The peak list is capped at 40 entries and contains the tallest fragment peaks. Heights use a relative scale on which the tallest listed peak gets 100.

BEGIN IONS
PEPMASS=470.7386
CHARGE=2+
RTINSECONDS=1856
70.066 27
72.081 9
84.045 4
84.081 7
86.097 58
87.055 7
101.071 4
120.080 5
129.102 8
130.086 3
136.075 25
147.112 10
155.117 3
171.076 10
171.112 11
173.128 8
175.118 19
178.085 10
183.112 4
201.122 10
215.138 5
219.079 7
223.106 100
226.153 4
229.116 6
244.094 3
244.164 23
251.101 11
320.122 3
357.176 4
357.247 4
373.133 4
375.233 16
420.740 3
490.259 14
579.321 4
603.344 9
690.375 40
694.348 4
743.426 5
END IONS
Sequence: SYSIDTVR
Confidence: 99%
Modifications: none
Elemental formula: C40H65N11O15
Calculated mass: 939.4662 Da
Matched intensity: 65%
Cleavages seen: 5 of 7
From protein: Probable nicotinate-nucleotide adenylyltransferase (nadD, A0A0K2G904)
Protein's organism: Nitrospira moscoviensis
Annotated peaks: a(2) at 223.106, imm L/I at 86.097, y(6) at 690.375, imm Y at 136.075, y(1) at 175.118, y(3) at 375.233, y(4) at 490.259, b(2) at 251.101, internal-SI at 201.122, y(5) at 603.344, imm V at 72.081, internal-SI-CO at 173.128, internal-ID at 229.116, internal-SI-H2O at 183.112, b(3)-H2O at 320.122

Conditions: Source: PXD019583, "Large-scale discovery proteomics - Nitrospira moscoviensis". Sample source (organism): Nitrospira moscoviensis. Experimental condition: run type: fraction series; strain: M-1; genome: NZ_CP011801.1; material: cells; medium: NOB mineral salts medium with nitrite; setting: membrane bioreactor, steady state; extract: soluble protein fraction, high pH reversed-phase fractionated; fraction: high pH fraction 2. Digestion was done with trypsin. Instrument: Q Exactive.